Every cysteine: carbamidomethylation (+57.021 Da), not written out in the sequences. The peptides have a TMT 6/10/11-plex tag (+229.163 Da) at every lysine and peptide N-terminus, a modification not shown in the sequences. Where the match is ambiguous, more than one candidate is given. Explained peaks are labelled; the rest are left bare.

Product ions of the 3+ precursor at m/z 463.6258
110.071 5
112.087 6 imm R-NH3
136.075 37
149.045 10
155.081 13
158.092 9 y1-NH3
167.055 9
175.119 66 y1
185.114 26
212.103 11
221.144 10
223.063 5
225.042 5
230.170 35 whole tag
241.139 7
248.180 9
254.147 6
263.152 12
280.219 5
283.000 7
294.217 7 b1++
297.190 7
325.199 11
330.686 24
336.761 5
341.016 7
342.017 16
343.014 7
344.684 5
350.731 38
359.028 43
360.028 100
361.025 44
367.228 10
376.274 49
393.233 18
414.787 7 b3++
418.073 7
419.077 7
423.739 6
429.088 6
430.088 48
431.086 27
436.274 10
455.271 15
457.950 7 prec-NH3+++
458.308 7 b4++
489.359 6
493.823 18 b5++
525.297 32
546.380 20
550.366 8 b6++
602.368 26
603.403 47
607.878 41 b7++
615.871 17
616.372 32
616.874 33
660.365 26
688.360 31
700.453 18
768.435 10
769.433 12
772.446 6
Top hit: KIQSAIDR (90%)
Formula: C55[13C]8H111N15[15N]2O17; Precursor mass error: +0.2 ppm; Cleavages seen: 6 of 7; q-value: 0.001; Organism: Oceanidesulfovibrio marinus
Looks chimeric with: HTGYPGGIK, charge 3, m/z 463.27; its peaks: 376.274 -> y1, 489.359 -> y2, 525.297 -> b3, 546.380 -> y3, 603.403 -> y4, 688.360 -> b4, 700.453 -> y5

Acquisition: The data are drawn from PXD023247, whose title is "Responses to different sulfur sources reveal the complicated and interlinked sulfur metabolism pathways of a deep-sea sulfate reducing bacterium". The origin of the sample is Oceanidesulfovibrio marinus. Experimental condition: run type: fraction series; strain: CS1; material: cells. enzyme=trypsin. Tandem mass spectra were obtained on Q Exactive Plus by means of HCD fragmentation.